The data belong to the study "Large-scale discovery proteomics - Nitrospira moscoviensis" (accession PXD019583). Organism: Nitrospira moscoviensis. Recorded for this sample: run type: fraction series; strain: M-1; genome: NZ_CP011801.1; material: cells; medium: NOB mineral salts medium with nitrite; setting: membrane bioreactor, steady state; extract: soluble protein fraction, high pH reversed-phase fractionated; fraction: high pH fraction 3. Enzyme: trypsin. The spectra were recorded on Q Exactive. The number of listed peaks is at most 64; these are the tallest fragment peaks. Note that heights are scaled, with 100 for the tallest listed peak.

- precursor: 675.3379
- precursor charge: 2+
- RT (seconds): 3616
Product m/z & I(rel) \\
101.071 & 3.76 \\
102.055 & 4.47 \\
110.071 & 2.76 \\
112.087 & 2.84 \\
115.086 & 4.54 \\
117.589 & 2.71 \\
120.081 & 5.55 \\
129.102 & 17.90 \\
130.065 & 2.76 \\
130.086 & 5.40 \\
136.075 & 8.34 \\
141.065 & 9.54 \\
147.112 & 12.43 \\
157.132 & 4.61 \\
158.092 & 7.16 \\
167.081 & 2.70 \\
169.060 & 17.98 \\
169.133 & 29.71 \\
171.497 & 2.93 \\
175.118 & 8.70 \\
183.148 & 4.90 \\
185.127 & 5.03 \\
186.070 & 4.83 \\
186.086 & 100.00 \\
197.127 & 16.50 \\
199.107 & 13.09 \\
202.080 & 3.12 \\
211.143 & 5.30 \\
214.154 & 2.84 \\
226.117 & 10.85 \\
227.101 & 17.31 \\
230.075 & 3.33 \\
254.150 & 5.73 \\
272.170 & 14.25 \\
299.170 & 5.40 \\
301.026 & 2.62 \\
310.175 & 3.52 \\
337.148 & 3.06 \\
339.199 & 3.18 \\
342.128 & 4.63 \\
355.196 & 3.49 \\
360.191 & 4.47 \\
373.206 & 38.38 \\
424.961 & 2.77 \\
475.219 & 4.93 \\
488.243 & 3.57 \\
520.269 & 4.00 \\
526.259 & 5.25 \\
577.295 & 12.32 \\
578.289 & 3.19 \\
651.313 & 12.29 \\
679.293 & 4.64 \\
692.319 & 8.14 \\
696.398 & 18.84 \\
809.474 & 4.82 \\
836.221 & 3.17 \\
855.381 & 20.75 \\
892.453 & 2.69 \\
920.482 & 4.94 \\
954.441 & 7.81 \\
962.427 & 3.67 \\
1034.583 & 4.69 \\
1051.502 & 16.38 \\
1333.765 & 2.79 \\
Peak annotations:
- 147.112: y1 +K
- 373.206: y3 +PE
- 520.269: y4 +F
- 577.295: y5 +G
- 692.319: y6 +D
- 855.381: y7 +Y
- 954.441: y8 +V
- 1051.502: y9 +P
- 526.259: y9^2
- 186.086: b2 +AN
- 299.170: b3 +L
- 129.102: y1-H2O
- 130.086: y1-NH3
- 355.196: y3-H2O
- 169.060: b2-NH3
- 158.092: a2
- 169.133: internal PV-CO
- 183.148: internal LP-CO
- 197.127: internal PV
- 199.107: internal PE-CO
- 211.143: internal LP
- 227.101: internal PE
- 360.191: internal PVY
- 475.219: internal PVYD
- 102.055: imm E
- 120.081: imm F
- 136.075: imm Y
Possible peptides:
1. ANLPVYDGFPEK [99%]
Mods: none
Chemical formula: C63H92N14O19
Theoretical neutral mass: 1348.6663 Da
Precursor mass error: -3.8 ppm
Explained intensity: 68%
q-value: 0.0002
Protein match: SGNH hydrolase-type esterase domain-containing protein (NITMOv2_0347, A0A0K2G773)
Protein positions: 55-66
Organism: Nitrospira moscoviensis
Precursor neutral mass: 1348.661 Da
Stretches of unproven order: A1-N2, P10-E11